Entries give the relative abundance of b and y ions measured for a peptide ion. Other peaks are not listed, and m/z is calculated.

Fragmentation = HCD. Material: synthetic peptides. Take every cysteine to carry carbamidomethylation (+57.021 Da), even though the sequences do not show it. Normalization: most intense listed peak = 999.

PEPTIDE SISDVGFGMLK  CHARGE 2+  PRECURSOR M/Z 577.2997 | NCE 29
147.1128 91 y1
201.1234 334 b2
260.1969 38 y2
448.2588 52 y4
652.3487 251 y6
751.4171 189 y7
866.4440 106 y8
953.4761 999 y9

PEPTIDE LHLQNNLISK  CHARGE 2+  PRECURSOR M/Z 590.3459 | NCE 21
147.1128 34 y1
234.1448 245 y2
251.1503 861 b2
347.2289 48 y3
364.2343 266 b3
417.2350 29 b7 2+
460.3130 20 y4
465.2744 13 y8 2+
473.7771 15 b8 2+
492.2929 65 b4
517.2931 28 b9 2+
533.8038 572 y9 2+
574.3559 22 y5
606.3358 23 b5
688.3988 96 y6
720.3787 21 b6
816.4574 291 y7
833.4628 80 b7
929.5414 999 y8
946.5469 233 b8
1033.5789 51 b9

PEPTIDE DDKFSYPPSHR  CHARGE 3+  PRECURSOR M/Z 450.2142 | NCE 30
175.1190 220 y1
248.6350 58 y4 2+
297.1613 410 y5 2+
312.1779 23 y2
359.1561 18 b3
399.2099 115 y3
496.2627 999 y4
506.2245 83 b4
756.3199 175 b6